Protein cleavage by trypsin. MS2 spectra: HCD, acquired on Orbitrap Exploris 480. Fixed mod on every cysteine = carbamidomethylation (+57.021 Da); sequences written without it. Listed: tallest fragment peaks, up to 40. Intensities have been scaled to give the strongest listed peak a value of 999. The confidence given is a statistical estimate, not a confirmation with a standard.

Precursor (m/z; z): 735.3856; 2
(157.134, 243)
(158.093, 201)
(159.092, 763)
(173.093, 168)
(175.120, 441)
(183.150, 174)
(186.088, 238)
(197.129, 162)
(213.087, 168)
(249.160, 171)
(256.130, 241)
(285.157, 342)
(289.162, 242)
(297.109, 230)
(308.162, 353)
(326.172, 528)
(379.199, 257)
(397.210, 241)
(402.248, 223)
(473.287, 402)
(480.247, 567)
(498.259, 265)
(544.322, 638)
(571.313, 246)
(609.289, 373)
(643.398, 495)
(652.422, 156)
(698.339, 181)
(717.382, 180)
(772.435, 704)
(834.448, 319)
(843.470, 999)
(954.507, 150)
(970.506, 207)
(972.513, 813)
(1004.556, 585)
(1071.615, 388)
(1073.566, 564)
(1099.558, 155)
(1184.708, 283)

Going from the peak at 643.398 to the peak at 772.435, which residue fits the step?
Gap of 129.037 observed, consistent with residue mass 129.043 for glutamate (E).

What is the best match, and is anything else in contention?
{"(-17.03)-QLTATEAEVAALNR": "99%"}

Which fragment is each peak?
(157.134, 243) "?"
(158.093, 201) "y1-NH3"
(159.092, 763) "?"
(173.093, 168) "internal TA"
(175.120, 441) "y1"
(183.150, 174) "?"
(186.088, 238) "?"
(197.129, 162) "a2"
(213.087, 168) "?"
(249.160, 171) "?"
(256.130, 241) "?"
(285.157, 342) "?"
(289.162, 242) "y2"
(297.109, 230) "?"
(308.162, 353) "b3-H2O"
(326.172, 528) "b3"
(379.199, 257) "b4-H2O"
(397.210, 241) "b4"
(402.248, 223) "y3"
(473.287, 402) "y4"
(480.247, 567) "b5-H2O"
(498.259, 265) "b5"
(544.322, 638) "y5"
(571.313, 246) "?"
(609.289, 373) "b6-H2O"
(643.398, 495) "y6"
(652.422, 156) "?"
(698.339, 181) "b7"
(717.382, 180) "?"
(772.435, 704) "y7"
(834.448, 319) "?"
(843.470, 999) "y8"
(954.507, 150) "y9-H2O"
(970.506, 207) "?"
(972.513, 813) "y9"
(1004.556, 585) "?"
(1071.615, 388) "?"
(1073.566, 564) "y10"
(1099.558, 155) "?"
(1184.708, 283) "?"

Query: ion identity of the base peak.
The peak at m/z 843.470 comes from y8, that is, the last 8 residues (AEVAALNR), charge 1+.

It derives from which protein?
Tropomyosin-1 (Q1HPU0), residues 77 to 90.

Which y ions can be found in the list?
y1, y2, y3, y4, y5, y6, y7, y8, y9 and y10.

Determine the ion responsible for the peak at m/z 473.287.
Ion y4 is the peak at m/z 473.287: the last 4 residues (ALNR), charge 1+.